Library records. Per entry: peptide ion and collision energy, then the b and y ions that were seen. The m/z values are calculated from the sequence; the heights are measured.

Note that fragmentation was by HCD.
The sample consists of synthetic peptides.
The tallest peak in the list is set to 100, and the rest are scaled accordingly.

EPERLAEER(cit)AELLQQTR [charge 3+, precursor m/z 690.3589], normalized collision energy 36
175.119,18.0 y(1)
266.646,2.0 y(4)²⁺
276.167,15.0 y(2)
323.188,2.0 y(5)²⁺
404.225,29.0 y(3)
479.769,1.0 y(8)²⁺
512.246,3.0 b(4)
532.284,88.0 y(4)
625.330,2.0 b(5)
645.368,100.0 y(5)
696.367,8.0 b(6)
758.452,71.0 y(6)
779.415,7.0 y(13)²⁺
825.410,13.0 b(7)
887.495,55.0 y(7)
954.453,16.0 b(8)
958.532,54.0 y(8)
1182.575,3.0 b(10)
1311.618,4.0 b(11)

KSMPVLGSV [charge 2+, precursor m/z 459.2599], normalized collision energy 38
118.086,100.0 y(1)
205.118,81.0 y(2)
216.134,9.0 b(2)
262.140,12.0 y(3)
272.152,1.0 b(5)²⁺
347.175,30.0 b(3)
375.224,3.0 y(4)
444.228,14.0 b(4)
543.296,68.0 b(5)
571.345,4.0 y(6)
656.380,6.0 b(6)
713.401,10.0 b(7)
800.433,1.0 b(8)

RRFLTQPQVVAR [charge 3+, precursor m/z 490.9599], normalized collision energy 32
157.108,7.0 b(2)²⁺
175.119,42.0 y(1)
230.643,3.0 b(3)²⁺
246.156,6.0 y(2)
287.185,3.0 b(4)²⁺
313.210,2.0 b(2)
335.206,35.0 y(6)²⁺
337.708,10.0 b(5)²⁺
345.224,20.0 y(3)
401.738,33.0 b(6)²⁺
444.293,32.0 y(4)
450.264,7.0 b(7)²⁺
514.293,39.0 b(8)²⁺
563.828,32.0 b(9)²⁺
572.352,21.0 y(5)
573.362,6.0 b(4)
613.362,37.0 b(10)²⁺
648.880,20.0 b(11)²⁺
657.886,14.0 y(11)²⁺
669.404,100.0 y(6)
674.410,4.0 b(5)
797.463,7.0 y(7)
802.468,6.0 b(6)
898.510,4.0 y(8)
1011.595,5.0 y(9)
1158.663,2.0 y(10)

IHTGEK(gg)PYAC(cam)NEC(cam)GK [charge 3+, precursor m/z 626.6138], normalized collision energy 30
147.113,3.0 y(1)
204.134,9.0 y(2)
251.150,81.0 b(2)
352.198,14.0 b(3)
364.165,21.0 y(3)
384.144,6.0 y(6)²⁺
390.704,12.0 b(6)²⁺
409.219,2.0 b(4)
419.663,2.0 y(7)²⁺
439.230,6.0 b(7)²⁺
493.208,10.0 y(4)
520.762,15.0 b(8)²⁺
538.262,13.0 b(5)
549.721,52.0 y(9)²⁺
556.280,13.0 b(9)²⁺
607.250,24.0 y(5)
636.296,4.0 b(10)²⁺
670.790,22.0 y(10)²⁺
693.317,1.0 b(11)²⁺
735.311,5.0 y(11)²⁺
757.838,14.0 b(12)²⁺
763.822,6.0 y(12)²⁺
767.281,66.0 y(6)
780.400,26.0 b(6)
814.346,37.0 y(13)²⁺
838.318,90.0 y(7)
882.875,10.0 y(14)²⁺
1001.382,24.0 y(8)
1040.516,3.0 b(8)
1098.434,100.0 y(9)
1111.553,2.0 b(9)
1340.572,2.0 y(10)

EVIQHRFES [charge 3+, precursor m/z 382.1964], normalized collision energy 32
106.050,26.9 y(1)
338.164,26.9 y(5)²⁺
402.193,7.7 y(6)²⁺
458.735,19.2 y(7)²⁺
538.262,28.9 y(4)
675.321,100.0 y(5)
803.379,38.5 y(6)

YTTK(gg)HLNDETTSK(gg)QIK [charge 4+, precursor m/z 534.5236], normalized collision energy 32
147.113,63.0 y(1)
260.197,27.0 y(2)
265.118,47.0 b(2)
315.700,3.0 y(4)²⁺
359.216,14.0 y(5)²⁺
373.185,2.0 b(5)²⁺
388.255,29.0 y(3)
409.740,13.0 y(6)²⁺
429.727,4.0 b(6)²⁺
460.264,6.0 y(7)²⁺
464.244,3.0 y(11)³⁺
486.749,7.0 b(7)²⁺
544.262,24.0 b(8)²⁺
582.299,9.0 y(9)²⁺
583.280,5.0 b(13)³⁺
590.643,3.0 y(13)³⁺
608.304,9.0 b(4)
608.783,29.0 b(9)²⁺
624.325,10.0 y(14)³⁺
630.393,49.0 y(4)
639.320,20.0 y(10)²⁺
658.008,9.0 y(15)³⁺
659.307,19.0 b(10)²⁺
709.831,8.0 b(11)²⁺
717.425,100.0 y(5)
745.363,13.0 b(5)
764.392,8.0 y(12)²⁺
818.473,55.0 y(6)
858.447,7.0 b(6)
919.521,23.0 y(7)
972.490,4.0 b(7)
1048.563,4.0 y(8)
1087.517,6.0 b(8)
1163.590,4.0 y(9)
1216.559,6.0 b(9)
1277.633,3.0 y(10)

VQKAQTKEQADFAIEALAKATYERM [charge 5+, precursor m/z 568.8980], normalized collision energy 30
150.058,5.0 y(1)
228.134,17.0 b(2)
299.636,1.0 y(4)²⁺
306.159,4.0 y(2)
356.229,2.0 b(3)
361.527,1.0 y(9)³⁺
385.206,6.0 y(10)³⁺
409.882,10.0 b(11)³⁺
427.266,4.0 b(4)
435.202,4.0 y(3)
449.726,10.0 y(7)²⁺
458.905,7.0 b(12)³⁺
465.915,2.0 y(12)³⁺
482.584,4.0 b(13)³⁺
485.245,15.0 y(8)²⁺
521.288,2.0 b(9)²⁺
541.787,18.0 y(9)²⁺
555.325,6.0 b(5)
556.807,7.0 b(10)²⁺
577.305,60.0 y(10)²⁺
598.265,10.0 y(4)
614.320,39.0 b(11)²⁺
641.827,100.0 y(11)²⁺
643.324,8.0 y(17)³⁺
656.373,4.0 b(6)
686.338,1.0 y(18)³⁺
687.854,25.0 b(12)²⁺
698.369,40.0 y(12)²⁺
699.313,14.0 y(5)
723.373,40.0 b(13)²⁺
733.887,13.0 y(13)²⁺
748.406,2.0 b(21)³⁺
770.350,31.0 y(6)
779.915,6.0 b(14)²⁺
807.421,4.0 y(14)²⁺
844.436,2.0 b(15)²⁺
898.445,12.0 y(7)
900.453,2.0 y(16)²⁺
969.482,13.0 y(8)
1082.566,2.0 y(9)
1153.603,2.0 y(10)

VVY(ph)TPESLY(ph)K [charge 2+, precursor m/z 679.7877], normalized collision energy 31
147.113,39.0 y(1)
199.144,40.0 b(2)
390.142,30.0 y(2)
408.681,8.0 y(6)²⁺
442.174,46.0 b(3)
543.221,24.0 b(4)
590.259,37.0 y(4)
630.253,26.0 y(9)²⁺
816.354,100.0 y(6)
917.402,43.0 y(7)
1160.431,88.0 y(8)

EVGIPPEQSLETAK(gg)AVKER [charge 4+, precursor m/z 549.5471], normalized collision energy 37
175.119,30.0 y(1)
229.118,13.0 b(2)
286.140,24.0 b(3)
304.162,17.0 y(2)
399.224,15.0 b(4)
422.754,22.0 y(6)²⁺
432.257,39.0 y(3)
458.272,20.0 y(7)²⁺
496.277,11.0 b(5)
508.796,27.0 y(8)²⁺
531.325,44.0 y(4)
567.304,14.0 y(14)³⁺
573.317,24.0 y(9)²⁺
599.655,53.0 y(15)³⁺
602.362,100.0 y(5)
629.859,7.0 y(10)²⁺
673.375,28.0 y(11)²⁺
737.405,10.0 y(12)²⁺
801.926,11.0 y(13)²⁺
844.500,37.0 y(6)
850.452,23.0 y(14)²⁺
898.979,10.0 y(15)²⁺
915.537,29.0 y(7)
937.463,4.0 b(9)
1016.585,33.0 y(8)
1145.627,25.0 y(9)
1258.711,7.0 y(10)
1345.743,9.0 y(11)

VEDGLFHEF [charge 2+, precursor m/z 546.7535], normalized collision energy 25
166.086,18.0 y(1)
229.118,50.0 b(2)
344.145,8.0 b(3)
401.167,3.0 b(4)
432.188,15.0 y(3)
464.214,3.0 b(8)²⁺
497.219,3.0 y(8)²⁺
514.251,2.0 b(5)
579.256,17.0 y(4)
692.340,4.0 y(5)
749.362,18.0 y(6)
864.389,100.0 y(7)
927.421,3.0 b(8)
993.431,30.0 y(8)

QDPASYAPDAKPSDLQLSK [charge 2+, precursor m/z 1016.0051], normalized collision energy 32
147.113,5.0 y(1)
234.145,23.0 y(2)
244.093,24.0 b(2)
341.146,4.0 b(3)
347.229,16.0 y(3)
475.287,9.0 y(4)
499.215,8.0 b(5)
588.372,22.0 y(5)
649.851,16.0 y(12)²⁺
662.278,13.0 b(6)
685.370,10.0 y(13)²⁺
733.315,35.0 b(7)
790.430,4.0 y(7)
810.417,7.0 y(15)²⁺
887.483,83.0 y(8)
894.462,52.0 y(17)²⁺
951.976,3.0 y(18)²⁺
1015.578,14.0 y(9)
1086.615,33.0 y(10)
1201.642,8.0 y(11)
1298.695,100.0 y(12)
1369.732,29.0 y(13)
1532.796,9.0 y(14)
1619.828,6.0 y(15)
1787.917,4.0 y(17)